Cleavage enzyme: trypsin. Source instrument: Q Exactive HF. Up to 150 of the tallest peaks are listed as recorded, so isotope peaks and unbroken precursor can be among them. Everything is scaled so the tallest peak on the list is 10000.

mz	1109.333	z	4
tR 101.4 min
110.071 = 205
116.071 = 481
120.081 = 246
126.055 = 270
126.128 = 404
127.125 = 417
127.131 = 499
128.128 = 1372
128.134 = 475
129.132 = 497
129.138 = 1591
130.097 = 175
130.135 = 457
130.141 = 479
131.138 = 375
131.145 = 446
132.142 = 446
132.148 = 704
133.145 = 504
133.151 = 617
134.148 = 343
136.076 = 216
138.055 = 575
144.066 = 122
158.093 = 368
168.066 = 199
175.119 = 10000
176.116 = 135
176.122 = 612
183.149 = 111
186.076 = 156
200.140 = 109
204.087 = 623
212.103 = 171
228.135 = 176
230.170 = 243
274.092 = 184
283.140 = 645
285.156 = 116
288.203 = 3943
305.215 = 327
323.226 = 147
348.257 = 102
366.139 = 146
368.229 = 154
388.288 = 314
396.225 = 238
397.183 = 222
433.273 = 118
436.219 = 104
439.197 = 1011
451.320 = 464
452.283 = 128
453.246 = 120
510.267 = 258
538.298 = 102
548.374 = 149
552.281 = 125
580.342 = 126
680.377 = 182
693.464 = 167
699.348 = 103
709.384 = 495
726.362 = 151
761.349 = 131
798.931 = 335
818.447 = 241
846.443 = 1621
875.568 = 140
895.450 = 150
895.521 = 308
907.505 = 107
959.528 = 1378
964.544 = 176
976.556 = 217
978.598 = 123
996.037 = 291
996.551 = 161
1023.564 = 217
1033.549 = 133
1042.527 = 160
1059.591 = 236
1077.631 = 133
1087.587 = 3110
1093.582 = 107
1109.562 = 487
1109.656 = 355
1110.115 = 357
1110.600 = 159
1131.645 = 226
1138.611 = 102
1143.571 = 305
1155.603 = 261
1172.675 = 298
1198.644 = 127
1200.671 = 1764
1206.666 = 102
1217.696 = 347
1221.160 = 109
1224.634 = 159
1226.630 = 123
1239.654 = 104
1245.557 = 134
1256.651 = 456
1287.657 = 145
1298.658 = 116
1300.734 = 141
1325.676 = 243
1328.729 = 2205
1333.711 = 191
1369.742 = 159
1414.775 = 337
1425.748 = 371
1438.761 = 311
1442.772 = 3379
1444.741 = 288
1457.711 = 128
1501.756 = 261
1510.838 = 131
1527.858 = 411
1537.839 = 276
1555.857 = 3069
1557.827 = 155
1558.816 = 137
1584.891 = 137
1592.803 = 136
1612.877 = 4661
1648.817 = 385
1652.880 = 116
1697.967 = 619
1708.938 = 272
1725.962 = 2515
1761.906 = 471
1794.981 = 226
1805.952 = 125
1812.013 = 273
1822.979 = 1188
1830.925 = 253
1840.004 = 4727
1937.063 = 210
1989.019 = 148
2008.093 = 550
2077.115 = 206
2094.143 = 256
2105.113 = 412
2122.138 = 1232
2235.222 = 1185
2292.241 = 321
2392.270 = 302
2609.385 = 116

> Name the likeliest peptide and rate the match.
#1 [TMTpro]-FQEHLQLQNLGINPANIGFSTLTMESDK[TMTpro]FIC[Trioxidation]IR: 90%

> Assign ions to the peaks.
m/z 110.071: H immonium
m/z 120.081: F immonium
m/z 126.128: reporter ion
m/z 127.125: reporter ion
m/z 127.131: reporter ion
m/z 128.128: reporter ion
m/z 128.134: reporter ion
m/z 129.132: reporter ion
m/z 129.138: reporter ion
m/z 130.135: reporter ion
m/z 130.141: reporter ion
m/z 131.138: reporter ion
m/z 131.145: reporter ion
m/z 132.142: reporter ion
m/z 132.148: reporter ion
m/z 133.145: reporter ion
m/z 133.151: reporter ion
m/z 134.148: reporter ion
m/z 158.093: y1-NH3+
m/z 175.119: y1+
m/z 176.122: y1+ M+1
m/z 200.140: NL-CO internal
m/z 212.103: NP internal
m/z 228.135: NL internal
m/z 283.140: NPA internal
m/z 285.156: NLG internal
m/z 288.203: y2+
m/z 305.215: intact tag
m/z 396.225: INPA internal
m/z 397.183: NPAN internal
m/z 439.197: y3+
m/z 452.283: b1+
m/z 453.246: PANIG internal
m/z 552.281: y4+
m/z 580.342: b2+
m/z 693.464: K[TMTpro]FI internal
m/z 699.348: y5+
m/z 709.384: b3+
m/z 818.447: a4+
m/z 846.443: b4+
m/z 959.528: b5+
m/z 996.037: b15-NH3++
m/z 1059.591: a6+
m/z 1087.587: b6+
m/z 1131.645: y6+
m/z 1172.675: a7+
m/z 1200.671: b7+
m/z 1300.734: a8+
m/z 1328.729: b8+
m/z 1333.711: y8+
m/z 1414.775: a9+
m/z 1425.748: b9-NH3+
m/z 1442.772: b9+
m/z 1444.741: y9-H2O+
m/z 1527.858: a10+
m/z 1537.839: b10-H2O+
m/z 1555.857: b10+
m/z 1584.891: a11+
m/z 1612.877: b11+
m/z 1697.967: a12+
m/z 1708.938: b12-NH3+
m/z 1725.962: b12+
m/z 1812.013: a13+
m/z 1822.979: b13-NH3+
m/z 1840.004: b13+
m/z 1937.063: b14+
m/z 2008.093: b15+
m/z 2094.143: a16+
m/z 2105.113: b16-NH3+
m/z 2122.138: b16+
m/z 2235.222: b17+
m/z 2292.241: b18+
m/z 2609.385: b21-H2O+

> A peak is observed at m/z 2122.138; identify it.
Identity of m/z 2122.138: b16+ - the first 16 residues (FQEHLQLQNLGINPAN), charge 1+.

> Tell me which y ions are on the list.
y1, y2, y3, y4, y5, y6 and y8.

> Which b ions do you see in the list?
b1, b2, b3, b4, b5, b6, b7, b8, b9, b10, b11, b12, b13, b14, b15, b16, b17 and b18.

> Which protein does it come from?
Clathrin heavy chain 1 (Cltc, P11442), residues 9 to 41.